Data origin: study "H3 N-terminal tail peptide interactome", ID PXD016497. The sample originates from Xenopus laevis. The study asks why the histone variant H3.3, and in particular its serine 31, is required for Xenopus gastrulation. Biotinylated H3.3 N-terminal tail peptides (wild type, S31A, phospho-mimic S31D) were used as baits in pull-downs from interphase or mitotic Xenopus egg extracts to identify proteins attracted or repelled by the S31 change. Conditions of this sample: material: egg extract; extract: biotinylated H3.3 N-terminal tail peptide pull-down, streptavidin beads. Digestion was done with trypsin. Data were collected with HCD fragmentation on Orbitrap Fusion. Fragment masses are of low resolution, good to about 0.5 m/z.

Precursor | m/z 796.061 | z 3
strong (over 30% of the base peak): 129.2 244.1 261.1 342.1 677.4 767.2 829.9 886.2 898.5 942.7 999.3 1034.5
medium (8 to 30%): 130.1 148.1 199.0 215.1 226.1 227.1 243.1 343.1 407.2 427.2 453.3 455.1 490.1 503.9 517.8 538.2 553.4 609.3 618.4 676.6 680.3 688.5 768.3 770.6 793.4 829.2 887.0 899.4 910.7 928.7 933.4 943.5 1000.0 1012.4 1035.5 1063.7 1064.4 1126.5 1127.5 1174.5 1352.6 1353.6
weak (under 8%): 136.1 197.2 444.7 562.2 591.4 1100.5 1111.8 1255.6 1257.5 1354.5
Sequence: LKGKYDDITPEDIMSAAMYPK
Chance of being right: 99%
Formula: C106H168N24O34S2
Calculated monoisotopic mass: 2385.1596 Da
Share of listed intensity explained: 35%
Cleavages seen: 13 of 20
Source protein: Pyruvate carboxylase (pc.L, A0A974D4L2)
Stretches of unproven order: L1-K4, Y5-I8, P20-K21
Peak annotations: {"129.2": "y1-18", "136.1": "immonium Y", "226.1": "y2-18", "227.1": "y2-17", "244.1": "y2", "407.2": "y3", "427.2": "b4", "517.8": "b9(2+)", "538.2": "y4", "609.3": "y5", "676.6": "y12(2+)", "680.3": "y6", "688.5": "b12(2+)", "767.2": "y7", "768.3": "y7 13C", "898.5": "y8", "899.4": "y8 13C", "933.4": "b8", "1034.5": "b9", "1126.5": "y10", "1127.5": "y10 13C", "1255.6": "y11", "1352.6": "y12"}